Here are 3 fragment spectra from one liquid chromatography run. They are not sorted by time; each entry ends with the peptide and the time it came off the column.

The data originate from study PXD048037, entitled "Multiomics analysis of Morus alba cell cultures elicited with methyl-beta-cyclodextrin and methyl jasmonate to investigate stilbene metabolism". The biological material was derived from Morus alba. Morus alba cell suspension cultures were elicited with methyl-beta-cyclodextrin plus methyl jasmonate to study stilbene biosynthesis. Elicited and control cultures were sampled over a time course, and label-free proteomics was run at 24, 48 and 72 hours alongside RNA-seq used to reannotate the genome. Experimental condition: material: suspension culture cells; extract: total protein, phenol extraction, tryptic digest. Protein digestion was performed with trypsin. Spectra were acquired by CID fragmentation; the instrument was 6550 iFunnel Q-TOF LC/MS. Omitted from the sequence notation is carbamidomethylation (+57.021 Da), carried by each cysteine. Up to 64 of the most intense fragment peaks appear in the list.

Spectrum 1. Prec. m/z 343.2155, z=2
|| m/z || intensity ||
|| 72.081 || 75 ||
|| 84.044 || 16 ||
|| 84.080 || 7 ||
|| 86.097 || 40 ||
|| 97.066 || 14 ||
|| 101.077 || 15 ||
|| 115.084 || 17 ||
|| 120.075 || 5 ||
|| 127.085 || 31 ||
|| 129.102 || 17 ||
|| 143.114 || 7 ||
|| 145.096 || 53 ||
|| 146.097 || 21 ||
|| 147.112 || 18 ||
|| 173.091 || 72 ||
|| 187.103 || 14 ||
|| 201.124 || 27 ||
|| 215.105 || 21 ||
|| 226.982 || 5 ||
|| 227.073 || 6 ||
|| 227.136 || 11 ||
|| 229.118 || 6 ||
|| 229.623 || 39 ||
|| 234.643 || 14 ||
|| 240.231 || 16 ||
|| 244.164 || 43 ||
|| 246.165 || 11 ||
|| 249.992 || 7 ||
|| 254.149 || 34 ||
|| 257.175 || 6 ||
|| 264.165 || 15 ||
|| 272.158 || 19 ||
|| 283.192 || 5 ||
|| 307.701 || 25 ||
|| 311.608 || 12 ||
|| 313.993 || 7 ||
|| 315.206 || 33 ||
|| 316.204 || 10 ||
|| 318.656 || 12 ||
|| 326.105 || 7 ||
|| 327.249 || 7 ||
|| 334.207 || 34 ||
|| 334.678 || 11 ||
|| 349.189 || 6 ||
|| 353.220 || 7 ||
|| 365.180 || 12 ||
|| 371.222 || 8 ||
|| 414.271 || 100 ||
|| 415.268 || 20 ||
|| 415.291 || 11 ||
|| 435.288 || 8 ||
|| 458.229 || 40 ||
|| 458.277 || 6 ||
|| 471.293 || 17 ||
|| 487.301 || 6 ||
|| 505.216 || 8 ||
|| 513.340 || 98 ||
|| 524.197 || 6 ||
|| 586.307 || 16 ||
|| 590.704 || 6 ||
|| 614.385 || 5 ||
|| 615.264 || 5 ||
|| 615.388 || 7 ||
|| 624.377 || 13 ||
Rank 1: ATVVAPK (confidence 0.99)
Identified fragments: 147.112 -> y1; 244.164 -> y2; 315.206 -> y3; 414.271 -> y4; 513.340 -> y5; 257.175 -> y5++; 614.385 -> y6; 307.701 -> y6++; 173.091 -> b2; 272.158 -> b3; 371.222 -> b4; 129.102 -> y1-H2O; 227.136 -> y2-NH3; 254.149 -> b3-H2O; 353.220 -> b4-H2O; 145.096 -> a2; 334.207 -> precursor-H2O++; 201.124 -> int(TV); 72.081 -> imm. V; 84.080 -> imm. K-NH3
Eluted at 12.0 min

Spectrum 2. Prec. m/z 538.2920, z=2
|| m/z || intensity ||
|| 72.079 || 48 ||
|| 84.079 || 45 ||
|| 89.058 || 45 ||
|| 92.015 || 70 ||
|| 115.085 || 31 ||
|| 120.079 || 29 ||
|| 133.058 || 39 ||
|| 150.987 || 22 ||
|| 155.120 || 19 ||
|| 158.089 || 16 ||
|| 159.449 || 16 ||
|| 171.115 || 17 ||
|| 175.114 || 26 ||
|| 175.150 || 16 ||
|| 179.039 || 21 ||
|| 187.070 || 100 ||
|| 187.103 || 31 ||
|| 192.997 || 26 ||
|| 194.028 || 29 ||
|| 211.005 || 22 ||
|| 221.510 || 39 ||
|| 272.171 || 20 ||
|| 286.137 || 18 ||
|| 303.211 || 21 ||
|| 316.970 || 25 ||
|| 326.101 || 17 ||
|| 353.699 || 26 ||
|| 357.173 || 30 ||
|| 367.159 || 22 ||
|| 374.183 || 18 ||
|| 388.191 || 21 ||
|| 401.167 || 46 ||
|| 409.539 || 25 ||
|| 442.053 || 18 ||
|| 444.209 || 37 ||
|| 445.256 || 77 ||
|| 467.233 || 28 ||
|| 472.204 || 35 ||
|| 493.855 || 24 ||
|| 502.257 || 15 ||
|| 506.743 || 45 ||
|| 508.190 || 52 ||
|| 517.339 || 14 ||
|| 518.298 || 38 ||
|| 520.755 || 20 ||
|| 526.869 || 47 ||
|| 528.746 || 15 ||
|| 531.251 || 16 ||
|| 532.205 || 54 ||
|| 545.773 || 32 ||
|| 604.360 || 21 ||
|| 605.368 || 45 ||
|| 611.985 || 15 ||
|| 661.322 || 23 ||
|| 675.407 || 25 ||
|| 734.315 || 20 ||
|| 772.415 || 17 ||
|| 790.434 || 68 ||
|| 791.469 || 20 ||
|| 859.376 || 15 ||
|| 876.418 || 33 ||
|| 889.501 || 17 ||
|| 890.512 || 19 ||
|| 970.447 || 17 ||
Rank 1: DAVDASTIKR (confidence 0.99)
Identified fragments: 175.114 -> y1; 303.211 -> y2; 517.339 -> y4; 604.360 -> y5; 675.407 -> y6; 790.434 -> y7; 889.501 -> y8; 445.256 -> y8++; 187.070 -> b2; 286.137 -> b3; 401.167 -> b4; 472.204 -> b5; 158.089 -> y1-NH3; 772.415 -> y7-H2O; 357.173 -> int(AVDA); 72.079 -> imm. V; 84.079 -> imm. K-NH3
Eluted at 26.5 min

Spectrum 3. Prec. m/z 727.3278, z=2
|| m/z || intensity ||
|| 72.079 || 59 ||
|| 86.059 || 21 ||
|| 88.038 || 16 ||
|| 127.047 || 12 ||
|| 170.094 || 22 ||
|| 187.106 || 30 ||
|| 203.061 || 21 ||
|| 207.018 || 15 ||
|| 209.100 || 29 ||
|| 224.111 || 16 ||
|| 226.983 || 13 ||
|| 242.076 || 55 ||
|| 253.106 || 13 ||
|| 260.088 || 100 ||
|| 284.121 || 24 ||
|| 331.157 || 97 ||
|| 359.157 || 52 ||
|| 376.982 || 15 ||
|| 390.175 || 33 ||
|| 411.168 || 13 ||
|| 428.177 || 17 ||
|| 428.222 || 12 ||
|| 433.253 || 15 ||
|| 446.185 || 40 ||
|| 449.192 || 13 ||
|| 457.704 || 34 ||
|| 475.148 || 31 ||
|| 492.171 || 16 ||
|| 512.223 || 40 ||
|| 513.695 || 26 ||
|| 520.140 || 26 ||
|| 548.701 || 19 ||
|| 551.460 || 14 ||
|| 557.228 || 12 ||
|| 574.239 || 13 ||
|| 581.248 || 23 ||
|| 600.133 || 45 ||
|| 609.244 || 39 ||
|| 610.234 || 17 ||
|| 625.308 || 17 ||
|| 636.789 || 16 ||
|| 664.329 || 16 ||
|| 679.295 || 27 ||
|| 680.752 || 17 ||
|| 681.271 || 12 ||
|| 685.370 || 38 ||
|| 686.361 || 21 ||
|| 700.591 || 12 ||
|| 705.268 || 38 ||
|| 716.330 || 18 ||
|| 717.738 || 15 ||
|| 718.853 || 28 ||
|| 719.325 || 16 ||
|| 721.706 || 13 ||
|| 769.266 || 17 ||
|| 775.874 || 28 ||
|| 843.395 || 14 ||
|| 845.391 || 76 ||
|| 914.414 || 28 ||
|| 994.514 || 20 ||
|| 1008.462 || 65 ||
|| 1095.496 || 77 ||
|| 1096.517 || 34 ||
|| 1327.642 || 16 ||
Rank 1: GSDVSYCPVVHAY (confidence 0.99)
Identified fragments: 390.175 -> y3; 685.370 -> y6; 845.391 -> y7; 1008.462 -> y8; 1095.496 -> y9; 260.088 -> b3; 359.157 -> b4; 446.185 -> b5; 609.244 -> b6; 636.789 -> b12++; 242.076 -> b3-H2O; 428.177 -> b5-H2O; 433.253 -> int(PVVH); 72.079 -> imm. V; 88.038 -> imm. D
Eluted at 45.6 min